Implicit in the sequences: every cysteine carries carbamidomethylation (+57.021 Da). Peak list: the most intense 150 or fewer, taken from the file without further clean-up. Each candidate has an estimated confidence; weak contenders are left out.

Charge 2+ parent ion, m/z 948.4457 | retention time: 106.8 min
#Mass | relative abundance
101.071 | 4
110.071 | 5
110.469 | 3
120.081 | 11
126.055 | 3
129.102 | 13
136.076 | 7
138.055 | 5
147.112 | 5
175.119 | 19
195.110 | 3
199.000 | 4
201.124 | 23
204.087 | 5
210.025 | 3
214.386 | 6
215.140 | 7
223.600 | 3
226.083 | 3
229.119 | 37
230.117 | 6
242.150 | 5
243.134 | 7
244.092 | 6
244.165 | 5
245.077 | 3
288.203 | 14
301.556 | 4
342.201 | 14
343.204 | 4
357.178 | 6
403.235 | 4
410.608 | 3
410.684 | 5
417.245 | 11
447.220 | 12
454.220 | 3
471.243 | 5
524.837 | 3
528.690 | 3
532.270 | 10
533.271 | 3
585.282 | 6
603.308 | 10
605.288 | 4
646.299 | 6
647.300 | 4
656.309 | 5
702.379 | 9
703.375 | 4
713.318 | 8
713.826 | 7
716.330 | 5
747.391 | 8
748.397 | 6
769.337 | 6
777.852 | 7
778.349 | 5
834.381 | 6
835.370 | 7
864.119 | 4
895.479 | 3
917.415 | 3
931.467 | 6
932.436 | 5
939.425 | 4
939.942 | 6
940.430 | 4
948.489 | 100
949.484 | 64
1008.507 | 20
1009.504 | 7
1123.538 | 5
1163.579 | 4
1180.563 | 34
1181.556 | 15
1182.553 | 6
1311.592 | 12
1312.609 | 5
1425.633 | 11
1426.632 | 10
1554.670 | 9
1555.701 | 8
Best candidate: DLLENMGDNFSKDEIR
Estimated probability: 99%
Modifications: none
Molecular formula: C79H126N22O30S
Monoisotopic mass: 1894.8731 Da
Mass error: +2.0 ppm
Intensity explained: 51%
Bonds covered: 12 of 15
Protein match: EF-hand domain-containing protein (DPMN_165313, A0A9D4EWM5)
Location: 117-132
Order taken from the database: D1-L2, N9-F10, S11-K12
Ion assignments:
mz,ion
120.081,imm(F)
175.119,y1
201.124,a2
215.140,int. LE-CO
226.083,int. EN-H2O
229.119,b2
243.134,int. LE
244.092,int. EN
245.077,int. DE
288.203,y2
342.201,b3
343.204,b3 isotope
357.178,int. LEN
417.245,y3
471.243,b4
532.270,y4
533.271,y4 isotope
585.282,b5
656.309,y11^2
713.318,y12^2
713.826,y12^2 isotope
716.330,b6
747.391,y6
748.397,y6 isotope
769.337,y13-NH3^2
777.852,y13^2
778.349,y13^2 isotope
834.381,y14^2
939.425,precursor-H2O^2
939.942,precursor-NH3^2
1008.507,y8
1009.504,y8 isotope
1123.538,y9
1180.563,y10
1181.556,y10 isotope
1182.553,y10 2nd isotope
1311.592,y11
1425.633,y12
1426.632,y12 isotope
1554.670,y13

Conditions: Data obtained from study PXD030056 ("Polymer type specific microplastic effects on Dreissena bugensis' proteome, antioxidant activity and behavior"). Species sampled: Dreissena rostriformis bugensis. Conditions of this sample: material: digestive gland. Proteolysis: trypsin. Instrument | Q Exactive HF-X.